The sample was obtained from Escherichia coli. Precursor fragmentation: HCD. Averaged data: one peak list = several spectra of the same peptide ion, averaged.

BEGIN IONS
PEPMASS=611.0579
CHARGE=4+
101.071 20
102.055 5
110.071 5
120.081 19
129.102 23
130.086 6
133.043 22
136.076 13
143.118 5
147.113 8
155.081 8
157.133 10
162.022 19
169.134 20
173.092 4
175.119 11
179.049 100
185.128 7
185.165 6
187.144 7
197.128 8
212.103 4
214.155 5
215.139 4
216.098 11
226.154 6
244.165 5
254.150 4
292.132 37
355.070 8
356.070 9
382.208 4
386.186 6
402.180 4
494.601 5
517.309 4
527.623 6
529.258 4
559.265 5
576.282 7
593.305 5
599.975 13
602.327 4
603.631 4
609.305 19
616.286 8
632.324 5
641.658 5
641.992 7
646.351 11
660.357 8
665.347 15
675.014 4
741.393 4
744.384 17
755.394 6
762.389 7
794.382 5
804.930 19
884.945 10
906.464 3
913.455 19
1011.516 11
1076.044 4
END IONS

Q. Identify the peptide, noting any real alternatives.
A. RMEAAGKPTDKPNLVC[+57.0215]GPVQIC[+57.0215]
Certainty: 0.99
Competing matches: none

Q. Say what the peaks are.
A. y1 = 179.049, y2 = 292.132, b5 = 559.265, b6 = 616.286, b7 = 744.384, b10^2 = 529.258, b11^2 = 593.305, b14^2 = 755.394, b15^2 = 804.930, b16^2 = 884.945, b17^2 = 913.455, b17^3 = 609.305, b18^3 = 641.658, b19^2 = 1011.516, y3-H2O = 402.180, internal GP = 155.081, internal PV-CO = 169.134, internal PV = 197.128, internal PN = 212.103, internal KP = 226.154, internal GPV = 254.150, internal GPVQ = 382.208, immonium Q = 101.071, immonium E = 102.055, immonium C(cam) = 133.043, b18^3 isotope = 641.992

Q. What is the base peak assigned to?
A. At m/z 179.049: y1, corresponding to the last residue (C), charge 1+.

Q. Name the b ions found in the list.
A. b5, b6, b7, b10, b11, b14, b15, b16, b17, b18 and b19.

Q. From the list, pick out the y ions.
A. y1 and y2.